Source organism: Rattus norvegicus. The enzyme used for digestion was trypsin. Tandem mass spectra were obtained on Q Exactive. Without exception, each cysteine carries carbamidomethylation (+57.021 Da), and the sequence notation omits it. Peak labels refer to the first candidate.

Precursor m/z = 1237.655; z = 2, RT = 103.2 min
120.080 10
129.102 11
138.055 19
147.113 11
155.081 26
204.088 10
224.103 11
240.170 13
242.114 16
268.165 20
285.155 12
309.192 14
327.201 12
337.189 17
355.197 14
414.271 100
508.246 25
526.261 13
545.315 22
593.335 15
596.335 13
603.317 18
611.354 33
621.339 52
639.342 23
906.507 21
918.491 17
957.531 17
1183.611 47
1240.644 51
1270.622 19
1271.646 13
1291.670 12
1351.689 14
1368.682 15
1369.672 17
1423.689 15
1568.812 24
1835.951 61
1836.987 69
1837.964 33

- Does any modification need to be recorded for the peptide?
  No, none to report.

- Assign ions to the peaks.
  {"147.113": "y1", "414.271": "y4", "545.315": "y5", "957.531": "y9", "1183.611": "y11", "1240.644": "y12", "1368.682": "y13", "1568.812": "y15", "1835.951": "y18", "918.491": "y18++", "155.081": "b2", "242.114": "b3", "355.197": "b4", "526.261": "b7", "639.342": "b8", "906.507": "b11", "129.102": "y1-H2O", "1351.689": "y13-NH3", "224.103": "b3-H2O", "337.189": "b4-H2O", "508.246": "b7-H2O", "621.339": "b8-H2O", "327.201": "a4", "611.354": "a8", "268.165": "internal-GLP", "285.155": "internal-GNL"}

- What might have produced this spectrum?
  GPSIGGGLPGISIQGPEGNLQMPGIK 99%